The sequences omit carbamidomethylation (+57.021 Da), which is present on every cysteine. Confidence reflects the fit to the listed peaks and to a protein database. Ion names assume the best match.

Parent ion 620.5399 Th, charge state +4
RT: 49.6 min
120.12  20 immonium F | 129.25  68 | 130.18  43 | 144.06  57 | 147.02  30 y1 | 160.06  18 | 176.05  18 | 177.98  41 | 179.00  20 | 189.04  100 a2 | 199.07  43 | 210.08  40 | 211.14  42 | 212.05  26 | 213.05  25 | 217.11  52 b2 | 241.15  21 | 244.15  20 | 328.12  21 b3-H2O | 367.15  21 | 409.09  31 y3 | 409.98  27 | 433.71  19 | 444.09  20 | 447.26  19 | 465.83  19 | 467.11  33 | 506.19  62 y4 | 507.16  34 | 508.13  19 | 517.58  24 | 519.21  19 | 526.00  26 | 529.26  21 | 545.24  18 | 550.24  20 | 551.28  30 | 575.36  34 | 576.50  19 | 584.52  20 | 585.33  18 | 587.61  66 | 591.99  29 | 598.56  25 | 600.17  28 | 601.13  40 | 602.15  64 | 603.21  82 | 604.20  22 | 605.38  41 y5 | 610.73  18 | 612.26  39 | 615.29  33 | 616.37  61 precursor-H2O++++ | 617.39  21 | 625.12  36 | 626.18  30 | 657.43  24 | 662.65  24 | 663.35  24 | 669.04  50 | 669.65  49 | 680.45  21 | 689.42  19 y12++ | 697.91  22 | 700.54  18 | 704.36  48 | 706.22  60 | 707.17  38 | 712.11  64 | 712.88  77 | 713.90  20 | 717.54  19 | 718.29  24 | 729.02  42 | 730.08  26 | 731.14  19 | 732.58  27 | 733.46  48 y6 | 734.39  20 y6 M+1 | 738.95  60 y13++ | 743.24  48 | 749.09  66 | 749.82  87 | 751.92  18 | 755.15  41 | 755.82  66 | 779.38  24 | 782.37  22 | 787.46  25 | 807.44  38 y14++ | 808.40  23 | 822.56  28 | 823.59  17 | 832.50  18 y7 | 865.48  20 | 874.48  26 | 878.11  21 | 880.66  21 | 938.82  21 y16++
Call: DTEEEDFHVDQ(+0.98)VTTVKVPMMK 95%
Theoretical neutral mass: 2478.1294 Da
Matched intensity: 19%
Bonds covered: 11 of 20
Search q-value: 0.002
Species: Homo sapiens
Order not fixed by the main ion series: D1-T2, D6-F7, D10-T14

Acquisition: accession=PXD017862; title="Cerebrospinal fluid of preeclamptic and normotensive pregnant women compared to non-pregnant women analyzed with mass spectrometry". Sample: Homo sapiens. The sample: material: cerebrospinal fluid. Digestion of the proteins employed trypsin. Fragmentation was carried out by HCD, with Orbitrap Fusion Lumos as the instrument. Fragment tolerance: 0.5 m/z.